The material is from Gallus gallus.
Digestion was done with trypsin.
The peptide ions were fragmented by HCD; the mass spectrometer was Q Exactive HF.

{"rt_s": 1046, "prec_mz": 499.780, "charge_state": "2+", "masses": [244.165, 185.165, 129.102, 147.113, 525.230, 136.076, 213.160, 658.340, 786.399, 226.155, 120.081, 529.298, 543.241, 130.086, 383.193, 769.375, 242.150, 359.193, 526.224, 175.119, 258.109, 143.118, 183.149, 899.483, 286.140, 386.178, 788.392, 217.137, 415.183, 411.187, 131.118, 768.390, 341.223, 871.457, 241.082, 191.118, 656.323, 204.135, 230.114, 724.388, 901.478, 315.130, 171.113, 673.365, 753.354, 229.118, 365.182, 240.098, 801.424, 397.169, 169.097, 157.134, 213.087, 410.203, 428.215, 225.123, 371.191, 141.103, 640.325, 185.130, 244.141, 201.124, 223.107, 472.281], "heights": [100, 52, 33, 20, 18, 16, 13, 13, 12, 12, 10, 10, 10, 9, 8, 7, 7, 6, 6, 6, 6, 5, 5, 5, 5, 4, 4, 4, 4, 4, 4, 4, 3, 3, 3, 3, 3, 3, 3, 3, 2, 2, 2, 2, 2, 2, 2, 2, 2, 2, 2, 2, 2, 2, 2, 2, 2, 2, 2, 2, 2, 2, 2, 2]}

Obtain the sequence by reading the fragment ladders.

A precursor at m/z 499.780 with charge 2+ means a neutral mass of 997.545 Da.

Stepping through the y ions from the C-terminus, beginning from water plus a proton (19.018):
y1 147.113: +128.095 = K
y2 244.165: +97.052 = P
y3 359.193: +115.028 = D
y4 472.281: +113.088 = L/I
y5 529.298: +57.017 = G
y6 658.340: +129.042 = E
y7 786.399: +128.059 = Q
y8 899.483: +113.084 = L/I
From the end of the y ladder to the whole peptide (MH+): 99.07 = V

It matches VLQEGIDPK, which is 997.544 Da by calculation. The masses do not tell L from I, so that choice is not read from the ladders.

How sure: very strong, 99%
Peaks accounted for:
| m/z | ion |
|---|---|
| 147.113 | y1 +K |
| 244.165 | y2 +P |
| 359.193 | y3 +D |
| 472.281 | y4 +I |
| 529.298 | y5 +G |
| 658.340 | y6 +E |
| 786.399 | y7 +Q |
| 899.483 | y8 +L |
| 213.160 | b2 +VL |
| 129.102 | y1-H2O |
| 130.086 | y1-NH3 |
| 226.155 | y2-H2O |
| 640.325 | y6-H2O |
| 768.390 | y7-H2O |
| 769.375 | y7-NH3 |
| 185.165 | a2 |
| 143.118 | internal GI-CO |
| 171.113 | internal GI |
| 201.124 | internal ID-CO |
| 213.087 | internal DP |
| 229.118 | internal ID |
| 230.114 | internal QE-CO |
| 240.098 | internal QE-H2O |
| 242.150 | internal LQ |
| 258.109 | internal QE |
| 286.140 | internal GID |
| 315.130 | internal QEG |
| 371.191 | internal LQE |
| 383.193 | internal GIDP |
| 415.183 | internal EGID |
| 428.215 | internal LQEG |